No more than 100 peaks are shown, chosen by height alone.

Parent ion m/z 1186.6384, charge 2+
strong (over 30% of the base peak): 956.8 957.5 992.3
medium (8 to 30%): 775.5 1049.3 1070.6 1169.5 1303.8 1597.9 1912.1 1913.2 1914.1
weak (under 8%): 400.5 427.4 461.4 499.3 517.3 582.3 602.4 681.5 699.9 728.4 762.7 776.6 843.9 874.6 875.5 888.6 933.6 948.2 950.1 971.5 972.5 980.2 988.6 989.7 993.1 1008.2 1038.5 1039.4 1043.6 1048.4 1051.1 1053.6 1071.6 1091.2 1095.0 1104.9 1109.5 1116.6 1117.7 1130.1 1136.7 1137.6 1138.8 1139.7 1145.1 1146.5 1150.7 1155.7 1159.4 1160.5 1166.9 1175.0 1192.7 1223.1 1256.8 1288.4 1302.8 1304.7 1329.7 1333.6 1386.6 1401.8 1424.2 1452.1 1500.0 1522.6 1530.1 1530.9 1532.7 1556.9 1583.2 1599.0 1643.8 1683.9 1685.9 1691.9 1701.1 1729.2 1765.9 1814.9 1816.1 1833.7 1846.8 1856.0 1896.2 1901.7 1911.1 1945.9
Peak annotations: [(461.4, "b4"), (517.3, "y5"), (775.5, "y8"), (776.6, "y8 isotope"), (874.6, "y9"), (875.5, "y9 isotope"), (956.8, "y19++"), (971.5, "b9"), (972.5, "b9 isotope"), (992.3, "y20++"), (1053.6, "b10-NH3"), (1070.6, "b10"), (1071.6, "b10 isotope"), (1116.6, "y11"), (1256.8, "b12"), (1302.8, "y13"), (1401.8, "y14"), (1530.9, "y15"), (1597.9, "b15"), (1599.0, "b15 isotope"), (1683.9, "y17-NH3"), (1701.1, "y17"), (1814.9, "y18"), (1856.0, "b18"), (1912.1, "y19"), (1913.2, "y19 isotope")]
Shortlist: {"YIIAPNGLQ(deam)VGEEIVSGNSVAIK": "45%", "YIIAPN(deam)GLQVGEEIVSGNSVAIK": "35%", "something else": "20%"}
Neutral mass: 2371.262 Da

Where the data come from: Organisms in this study: Bathymodiolus thermophilus and Bathymodiolus azoricus. Conditions of this sample: material: gill tissue. Protease for the digest: trypsin. Expect fragment mass errors of up to 0.5 m/z.